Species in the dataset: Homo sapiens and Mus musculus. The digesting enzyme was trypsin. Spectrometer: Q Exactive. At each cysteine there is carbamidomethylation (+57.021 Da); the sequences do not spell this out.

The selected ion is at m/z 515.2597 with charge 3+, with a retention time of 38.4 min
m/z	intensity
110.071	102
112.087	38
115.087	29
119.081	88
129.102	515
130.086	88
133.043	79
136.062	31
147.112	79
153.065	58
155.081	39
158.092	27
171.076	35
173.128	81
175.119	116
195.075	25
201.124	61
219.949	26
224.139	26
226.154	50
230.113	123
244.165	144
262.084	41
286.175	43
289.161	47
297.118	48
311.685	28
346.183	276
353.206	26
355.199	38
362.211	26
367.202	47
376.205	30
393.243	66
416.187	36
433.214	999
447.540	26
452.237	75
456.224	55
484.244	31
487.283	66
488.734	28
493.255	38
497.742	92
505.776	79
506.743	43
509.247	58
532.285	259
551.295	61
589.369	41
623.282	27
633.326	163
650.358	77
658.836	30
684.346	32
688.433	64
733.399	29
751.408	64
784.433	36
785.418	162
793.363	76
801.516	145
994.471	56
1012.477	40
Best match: LGKHDVTCTVSGGGR
Certainty: 0.99
Alternative assignments: n/a
Modified residues: only the fixed ones; Theoretical neutral mass: 1542.7573 Da; Precursor error: -0.0 ppm; Bonds covered: 10 of 14; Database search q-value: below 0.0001; From protein: Small ribosomal subunit protein uS9m (MRPS9, P82933); Protein's organism: Homo sapiens
Peak assignments:
m/z 433.21: y5
m/z 346.18: y4
m/z 532.29: y6
m/z 633.33: y7
m/z 175.12: y1
m/z 110.07: imm. H
m/z 497.74: b9-H2O++
m/z 173.13: internal VT-CO
m/z 133.04: imm. C(cam)
m/z 650.36: b6
m/z 793.36: y8
m/z 751.41: b7
m/z 551.30: b5
m/z 201.12: internal VT
m/z 509.25: p-H2O+++
m/z 994.47: b9-H2O
m/z 456.22: b8++
m/z 289.16: y3
m/z 367.20: b7-H2O++
m/z 506.74: b9++
m/z 262.08: internal TC
m/z 1012.48: b9
m/z 112.09: imm. R-NH3
m/z 416.19: y5-NH3
m/z 376.21: b7++
m/z 733.40: b7-H2O
m/z 488.73: y10-NH3++
m/z 623.28: y12++
m/z 158.09: y1-NH3